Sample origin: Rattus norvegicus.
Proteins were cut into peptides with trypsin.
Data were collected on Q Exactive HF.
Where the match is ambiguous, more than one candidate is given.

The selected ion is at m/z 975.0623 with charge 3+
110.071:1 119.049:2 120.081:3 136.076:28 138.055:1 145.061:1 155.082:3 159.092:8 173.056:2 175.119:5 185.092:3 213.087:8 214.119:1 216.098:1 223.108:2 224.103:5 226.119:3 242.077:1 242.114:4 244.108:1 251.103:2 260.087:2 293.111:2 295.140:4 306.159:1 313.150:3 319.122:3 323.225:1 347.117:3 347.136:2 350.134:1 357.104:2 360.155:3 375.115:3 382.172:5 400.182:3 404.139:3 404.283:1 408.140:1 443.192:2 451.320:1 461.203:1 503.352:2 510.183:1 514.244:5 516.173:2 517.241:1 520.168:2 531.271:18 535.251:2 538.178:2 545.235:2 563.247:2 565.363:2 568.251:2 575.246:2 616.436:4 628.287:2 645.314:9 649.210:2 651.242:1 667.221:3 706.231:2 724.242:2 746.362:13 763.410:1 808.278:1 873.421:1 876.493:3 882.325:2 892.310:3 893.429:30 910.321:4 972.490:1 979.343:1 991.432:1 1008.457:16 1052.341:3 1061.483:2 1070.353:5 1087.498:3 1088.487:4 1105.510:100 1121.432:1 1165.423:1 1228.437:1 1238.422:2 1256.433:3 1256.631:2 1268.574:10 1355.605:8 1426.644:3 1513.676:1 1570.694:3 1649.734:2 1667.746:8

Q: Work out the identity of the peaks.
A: 175.119 y1, 306.159 y2, 531.271 y4, 645.314 y5, 746.362 y6, 893.429 y7, 1008.457 y8, 1105.510 y9, 1268.574 y10, 1355.605 y11, 1426.644 y12, 1513.676 y13, 1570.694 y14, 1667.746 y15, 173.056 b2, 260.087 b3, 375.115 b4, 538.178 b5, 667.221 b6, 724.242 b7, 910.321 b8, 1070.353 b9, 1256.433 b10, 514.244 y4-NH3, 628.287 y5-NH3, 991.432 y8-NH3, 1087.498 y9-H2O, 1088.487 y9-NH3, 1649.734 y15-H2O, 242.077 b3-H2O, 357.104 b4-H2O, 520.168 b5-H2O, 649.210 b6-H2O, 706.231 b7-H2O, 892.310 b8-H2O, 1052.341 b9-H2O, 1238.422 b10-H2O, 145.061 a2, 347.117 a4, 510.183 a5, 882.325 a8, 1228.437 a10, 155.082 int. PG, 185.092 int. PD-CO, 213.087 int. PD, 216.098 int. TN, 223.108 int. SY-CO, 224.103 int. PGS-H2O, 226.119 int. PQ, 242.114 int. PGS, 244.108 int. GW, 251.103 int. SY, 293.111 int. YE, 295.140 int. TNP-H2O, 313.150 int. TNP, 350.134 int. YEG, 360.155 int. PDF, 400.182 int. PGSAS, 404.139 int. GWC[Carbamidomethyl], 408.140 int. DYE, 461.203 int. PDFT, 563.247 int. PGSASY, 575.246 int. PDFTN, 120.081 imm F, 136.076 imm Y, 159.092 imm W

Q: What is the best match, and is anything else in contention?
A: DGSDYEGWC[Carbamidomethyl]WPGSASYPDFTNPQMR
Posterior probability: 99%

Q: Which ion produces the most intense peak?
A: m/z 1105.510 is labelled y9, which refers to the last 9 residues (PDFTNPQMR), charge 1+.